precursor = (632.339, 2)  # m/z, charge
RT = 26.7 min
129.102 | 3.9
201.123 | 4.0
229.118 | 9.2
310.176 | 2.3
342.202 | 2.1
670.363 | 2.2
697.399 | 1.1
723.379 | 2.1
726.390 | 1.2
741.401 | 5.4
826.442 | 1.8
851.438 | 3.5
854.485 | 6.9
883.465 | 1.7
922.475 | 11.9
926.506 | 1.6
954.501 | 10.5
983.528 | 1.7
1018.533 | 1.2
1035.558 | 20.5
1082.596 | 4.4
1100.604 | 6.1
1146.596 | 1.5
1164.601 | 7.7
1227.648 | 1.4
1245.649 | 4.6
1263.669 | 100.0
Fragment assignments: {"1263.669": "prec", "1035.558": "y9", "922.475": "y8", "954.501": "b9", "229.118": "b2", "1164.601": "y10", "1082.596": "b10", "201.123": "a2", "851.438": "y7", "310.176": "y2", "723.379": "y6", "342.202": "b3", "826.442": "b7", "883.465": "b8", "926.506": "a9", "1146.596": "y10-H2O", "1018.533": "y9-NH3", "697.399": "b6"}
Possible sequences:
* VEIAQREGAKY, very strong
Modified residues: none | Chemical formula: C55H90N16O18 | Matched intensity: 85% | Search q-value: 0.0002 | Observed mass: 1262.663 Da

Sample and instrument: Organism of origin: Homo sapiens. Sample details: strain: C8166; material: T cell line cells; treatment: uninfected; extract: HLA class I-bound peptides (W6/32 immunoprecipitation). No protease was added before measurement. Instrument for these spectra: Orbitrap Fusion Lumos.